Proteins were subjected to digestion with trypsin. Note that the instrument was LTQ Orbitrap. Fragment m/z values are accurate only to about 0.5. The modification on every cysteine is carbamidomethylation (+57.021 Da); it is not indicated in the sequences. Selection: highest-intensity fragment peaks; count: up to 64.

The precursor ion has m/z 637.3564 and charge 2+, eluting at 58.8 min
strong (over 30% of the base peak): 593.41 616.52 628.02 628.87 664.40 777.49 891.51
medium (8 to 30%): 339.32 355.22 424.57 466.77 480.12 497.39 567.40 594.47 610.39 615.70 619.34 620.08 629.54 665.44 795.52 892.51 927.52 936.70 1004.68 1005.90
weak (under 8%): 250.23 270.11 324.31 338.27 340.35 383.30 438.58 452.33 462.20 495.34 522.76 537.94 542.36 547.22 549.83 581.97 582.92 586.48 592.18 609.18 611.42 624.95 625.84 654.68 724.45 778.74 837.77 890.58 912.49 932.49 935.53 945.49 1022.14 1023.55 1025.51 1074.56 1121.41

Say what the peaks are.
* 270.11 = b3
* 339.32 = y3
* 355.22 = a4
* 383.30 = b4
* 480.12 = b5-NH3
* 497.39 = b5
* 567.40 = y5
* 593.41 = b6-NH3
* 594.47 = b6-NH3 13C
* 610.39 = b6
* 611.42 = b6 13C
* 628.02 = parent-H2O^2+
* 664.40 = y6
* 665.44 = y6 13C
* 777.49 = y7
* 891.51 = y8
* 892.51 = y8 13C
* 935.53 = b9
* 1004.68 = y9

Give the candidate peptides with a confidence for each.
#1 GPDINLPEVSVK[Label:13C(6)] 99%

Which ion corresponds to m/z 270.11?
The m/z 270.11 peak is b3, meaning the first 3 residues (GPD), charge 1+.